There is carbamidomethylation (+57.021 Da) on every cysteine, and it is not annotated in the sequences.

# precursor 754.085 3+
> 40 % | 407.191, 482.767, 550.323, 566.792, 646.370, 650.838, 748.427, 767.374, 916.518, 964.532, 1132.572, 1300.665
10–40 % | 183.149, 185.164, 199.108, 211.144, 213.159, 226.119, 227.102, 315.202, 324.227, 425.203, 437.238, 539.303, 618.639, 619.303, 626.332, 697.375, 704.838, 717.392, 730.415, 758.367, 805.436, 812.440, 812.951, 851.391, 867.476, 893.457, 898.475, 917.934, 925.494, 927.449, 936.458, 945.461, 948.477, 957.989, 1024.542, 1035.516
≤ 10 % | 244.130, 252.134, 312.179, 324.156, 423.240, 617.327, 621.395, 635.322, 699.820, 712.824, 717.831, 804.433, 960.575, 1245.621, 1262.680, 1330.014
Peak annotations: 315.202 [y3], 646.370 [y6], 717.392 [y7], 804.433 [y8], 948.477 [y10], 1035.516 [y11], 1132.572 [y12], 566.792 [y12²⁺], 1300.665 [y14], 650.838 [y14²⁺], 812.440 [y17²⁺], 925.494 [y19²⁺], 1024.542 [y21²⁺], 213.159 [b2], 960.575 [b9], 437.238 [y9-H2O²⁺], 964.532 [b20-H2O²⁺], 185.164 [a2], 183.149 [internal-LP-CO], 199.108 [internal-PT], 211.144 [internal-LP], 227.102 [internal-PQ[+0.9840]], 324.156 [internal-PQ[+0.9840]P], 324.227 [internal-PLL], 425.203 [internal-PTPQ[+0.9840]], 550.323 [internal-PQ[+0.9840]PLL]
Proposed peptide: VLPTPQ[+0.9840]PLLPAPSGSSAPPHPAK
Probability correct: 99%
Modifications: deamidation on Q6 | Elemental formula: C104H166N26O30 | Calculated monoisotopic mass: 2259.2263 Da | Share of listed intensity explained: 54% | Cleavages seen: 11 of 22 | Protein match: BCL-6 corepressor-like protein 1 (BCORL1, Q5H9F3) | Taxon: Homo sapiens | Observed mass: 2259.233 Da | Order not fixed by the main ion series: V1-L2, P3-T4, P5-Q6, P7-L9, P10-A11, G14-S15, P18-H20, P21-K23

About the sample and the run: The sample was obtained from Homo sapiens. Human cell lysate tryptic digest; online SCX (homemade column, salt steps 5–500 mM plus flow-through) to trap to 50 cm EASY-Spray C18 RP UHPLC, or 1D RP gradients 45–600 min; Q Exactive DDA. Sample conditions: run type: fraction series; material: cell lysate tryptic digest; method: 2D SCX-RP UHPLC-MS/MS, long gradients; fraction: SCX 500 mM salt step. Enzymatic digestion was performed using trypsin. Fragment ions were generated by HCD.